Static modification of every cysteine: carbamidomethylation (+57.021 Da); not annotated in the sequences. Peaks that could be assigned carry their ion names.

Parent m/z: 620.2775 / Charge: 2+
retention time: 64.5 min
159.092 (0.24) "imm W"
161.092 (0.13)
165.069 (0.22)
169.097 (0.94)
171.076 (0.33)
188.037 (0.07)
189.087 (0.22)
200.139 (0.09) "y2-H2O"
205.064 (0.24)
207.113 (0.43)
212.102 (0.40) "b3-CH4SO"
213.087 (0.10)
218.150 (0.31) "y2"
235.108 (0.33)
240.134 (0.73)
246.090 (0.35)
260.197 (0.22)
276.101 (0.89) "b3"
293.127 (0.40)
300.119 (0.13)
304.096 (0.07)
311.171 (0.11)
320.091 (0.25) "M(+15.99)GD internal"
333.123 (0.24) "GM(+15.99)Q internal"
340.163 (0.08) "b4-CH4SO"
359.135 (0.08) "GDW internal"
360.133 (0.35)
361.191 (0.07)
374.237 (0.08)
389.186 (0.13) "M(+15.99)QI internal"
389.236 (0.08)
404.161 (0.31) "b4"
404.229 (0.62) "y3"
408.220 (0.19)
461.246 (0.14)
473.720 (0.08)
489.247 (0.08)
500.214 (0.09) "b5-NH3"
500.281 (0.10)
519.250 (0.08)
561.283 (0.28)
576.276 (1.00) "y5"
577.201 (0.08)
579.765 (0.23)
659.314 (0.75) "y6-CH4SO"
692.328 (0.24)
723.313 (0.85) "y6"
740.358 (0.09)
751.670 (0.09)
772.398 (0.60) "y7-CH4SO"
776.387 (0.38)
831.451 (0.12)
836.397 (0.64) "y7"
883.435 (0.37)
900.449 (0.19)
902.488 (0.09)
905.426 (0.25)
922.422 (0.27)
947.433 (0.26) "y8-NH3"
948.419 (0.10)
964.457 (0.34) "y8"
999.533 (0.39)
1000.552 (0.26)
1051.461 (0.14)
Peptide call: AGM(+15.99)QIM(+15.99)GDWAK (99%)
Modifications: oxidation on M3 and oxidation on M6
Calculated mass: 1238.5424 Da
Precursor mass error: -1.6 ppm
Intensity explained: 45%
Organism: Pseudomonas aeruginosa
Precursor neutral mass: 1238.540 Da

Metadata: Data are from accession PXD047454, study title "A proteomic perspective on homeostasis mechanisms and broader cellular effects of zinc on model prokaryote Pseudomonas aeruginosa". The biological material was derived from Pseudomonas aeruginosa PAO1. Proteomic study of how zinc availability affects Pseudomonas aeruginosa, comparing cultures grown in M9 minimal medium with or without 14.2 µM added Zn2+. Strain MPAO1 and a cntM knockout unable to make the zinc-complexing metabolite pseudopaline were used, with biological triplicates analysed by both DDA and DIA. Proteolysis: trypsin. Acquisition was done on Q Exactive.